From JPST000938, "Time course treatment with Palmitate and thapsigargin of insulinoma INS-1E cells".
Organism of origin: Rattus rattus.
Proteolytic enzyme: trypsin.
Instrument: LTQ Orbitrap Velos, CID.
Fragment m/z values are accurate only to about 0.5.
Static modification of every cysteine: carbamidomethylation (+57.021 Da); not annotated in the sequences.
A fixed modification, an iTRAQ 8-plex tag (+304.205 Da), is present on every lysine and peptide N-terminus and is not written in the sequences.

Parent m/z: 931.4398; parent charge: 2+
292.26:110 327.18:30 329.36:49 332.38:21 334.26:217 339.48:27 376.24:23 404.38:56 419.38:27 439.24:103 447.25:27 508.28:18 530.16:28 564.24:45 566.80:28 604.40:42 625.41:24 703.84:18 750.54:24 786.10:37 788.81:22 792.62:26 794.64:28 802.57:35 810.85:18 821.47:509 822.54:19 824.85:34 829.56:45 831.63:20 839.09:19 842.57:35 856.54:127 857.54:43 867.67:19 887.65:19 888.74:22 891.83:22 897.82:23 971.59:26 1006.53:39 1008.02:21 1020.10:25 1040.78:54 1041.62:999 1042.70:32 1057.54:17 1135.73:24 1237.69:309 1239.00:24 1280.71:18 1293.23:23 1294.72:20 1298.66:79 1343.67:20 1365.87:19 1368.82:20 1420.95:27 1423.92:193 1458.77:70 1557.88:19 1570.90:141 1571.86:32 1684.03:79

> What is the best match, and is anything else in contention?
VCYEGQPVGEFIC
Probability: 0.99

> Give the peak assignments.
1041.62 b6, 821.47 y7, 1237.69 b8, 1423.92 b10, 1570.90 b11, 856.54 b4, 292.26 y2, 439.24 y3, 1684.03 b12, 1298.66 y11, 1458.77 y12, 404.38 b1, 857.54 b4 13C, 1006.53 y9, 1571.86 b11 13C, 1042.70 b6 13C, 625.41 y5, 1135.73 y10, 1294.72 b9, 822.54 y7 13C, 1280.71 y11-H2O

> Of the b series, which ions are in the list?
b1, b4, b6, b8, b9, b10, b11 and b12.

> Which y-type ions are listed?
y2, y3, y5, y7, y9, y10, y11 and y12.